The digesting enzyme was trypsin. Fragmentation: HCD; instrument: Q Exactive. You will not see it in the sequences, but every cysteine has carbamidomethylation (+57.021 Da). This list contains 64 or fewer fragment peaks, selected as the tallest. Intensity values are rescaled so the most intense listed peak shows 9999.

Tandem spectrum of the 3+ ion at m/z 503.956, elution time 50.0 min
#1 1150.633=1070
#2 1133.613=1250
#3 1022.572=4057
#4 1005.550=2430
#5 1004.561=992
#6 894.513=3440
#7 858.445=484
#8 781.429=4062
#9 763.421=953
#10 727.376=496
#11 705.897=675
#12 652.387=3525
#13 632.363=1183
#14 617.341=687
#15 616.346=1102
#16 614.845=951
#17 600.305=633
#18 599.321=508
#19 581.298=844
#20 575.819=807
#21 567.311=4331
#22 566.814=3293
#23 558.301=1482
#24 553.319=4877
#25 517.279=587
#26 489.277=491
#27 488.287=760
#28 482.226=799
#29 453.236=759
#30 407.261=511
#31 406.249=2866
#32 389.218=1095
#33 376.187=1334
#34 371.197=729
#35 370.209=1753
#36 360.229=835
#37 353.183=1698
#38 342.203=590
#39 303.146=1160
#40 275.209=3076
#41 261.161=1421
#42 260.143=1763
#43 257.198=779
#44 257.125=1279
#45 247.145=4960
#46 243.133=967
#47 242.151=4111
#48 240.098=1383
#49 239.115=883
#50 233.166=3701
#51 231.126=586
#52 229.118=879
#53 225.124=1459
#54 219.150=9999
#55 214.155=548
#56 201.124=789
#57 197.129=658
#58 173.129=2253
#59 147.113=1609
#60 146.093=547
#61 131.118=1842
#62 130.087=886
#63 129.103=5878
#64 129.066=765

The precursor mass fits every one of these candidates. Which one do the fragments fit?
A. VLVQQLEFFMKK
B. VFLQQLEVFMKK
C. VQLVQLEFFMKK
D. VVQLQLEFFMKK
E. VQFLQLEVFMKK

B
Tally of matched b and y ions: 5 for A, 16 for B, 5 for C, 5 for D and 11 for E.

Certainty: secure, 99%
Peak labels: 129.10: y1-18, 130.09: y1-17, 147.11: y1, 201.12: int(EV-28), 214.16: int(LQ-28), 219.15: a2, 225.12: int(LE-18), 229.12: int(EV), 233.17: int(FL-28), 242.15: int(LQ), 243.13: int(LE), 247.15: b2, 257.13: int(QQ), 257.20: y2-18, 260.14: int(MK), 261.16: int(FL), 275.21: y2, 342.20: int(LEV), 353.18: int(QLE-18), 360.23: b3, 370.21: int(LQQ), 371.20: int(QLE), 376.19: int(EVF), 389.22: y3-17, 406.25: y3, 488.29: b4, 517.28: int(FLQQ), 553.32: y4, 566.81: y9-18^2, 567.31: y9-17^2, 575.82: y9^2, 599.32: b5-17, 616.35: b5, 632.36: y10^2, 652.39: y5, 705.90: y11^2, 763.42: y6-18, 781.43: y6, 894.51: y7, 1004.56: y8-18, 1005.55: y8-17, 1022.57: y8, 1133.61: y9-17, 1150.63: y9